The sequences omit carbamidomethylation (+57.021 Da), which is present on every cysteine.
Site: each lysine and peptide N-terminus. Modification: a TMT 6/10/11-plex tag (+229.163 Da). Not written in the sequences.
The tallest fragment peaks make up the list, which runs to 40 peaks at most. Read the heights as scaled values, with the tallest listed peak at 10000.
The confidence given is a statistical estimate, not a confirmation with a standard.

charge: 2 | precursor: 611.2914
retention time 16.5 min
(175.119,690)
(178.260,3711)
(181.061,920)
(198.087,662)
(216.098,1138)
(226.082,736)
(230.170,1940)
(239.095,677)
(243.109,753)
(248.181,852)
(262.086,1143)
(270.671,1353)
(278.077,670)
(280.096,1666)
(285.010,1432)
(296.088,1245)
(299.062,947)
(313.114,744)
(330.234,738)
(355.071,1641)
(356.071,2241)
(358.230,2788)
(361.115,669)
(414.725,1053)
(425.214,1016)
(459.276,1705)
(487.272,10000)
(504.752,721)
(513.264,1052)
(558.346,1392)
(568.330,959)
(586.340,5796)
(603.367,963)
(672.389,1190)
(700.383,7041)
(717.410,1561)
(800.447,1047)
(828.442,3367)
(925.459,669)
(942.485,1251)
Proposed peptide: QEVNQNM(ox)N
Confidence: secure, 99%
Next best: none found
Mods: oxidation on M7 | Calculated monoisotopic mass: 1220.5658 Da | Precursor mass error: +2.0 ppm | Matched intensity: 64% | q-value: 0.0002
Matched peaks: 280.096 is y2; 358.230 is b1; 487.272 is b2; 586.340 is b3; 700.383 is b4; 828.442 is b5; 942.485 is b6; 216.098 is y2-CH4SO; 262.086 is y2-H2O; 568.330 is b3-H2O; 925.459 is b6-NH3; 330.234 is a1; 459.276 is a2; 558.346 is a3; 672.389 is a4; 800.447 is a5; 243.109 is int(NQ); 230.170 is intact tag

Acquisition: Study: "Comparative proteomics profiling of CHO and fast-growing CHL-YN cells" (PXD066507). The sample under study is from Cricetulus griseus. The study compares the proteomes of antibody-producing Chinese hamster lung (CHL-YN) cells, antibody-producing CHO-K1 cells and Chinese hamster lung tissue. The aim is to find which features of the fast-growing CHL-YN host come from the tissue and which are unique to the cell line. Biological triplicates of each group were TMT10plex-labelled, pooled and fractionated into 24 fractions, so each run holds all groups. Conditions of this sample: tmt channels: CHO-K1-IgG cells, CHL-YN-IgG cells, lung tissue (triplicates); fraction: 24. Enzymatic digestion was performed using trypsin. Recorded with HCD fragmentation (instrument: Orbitrap Fusion Lumos).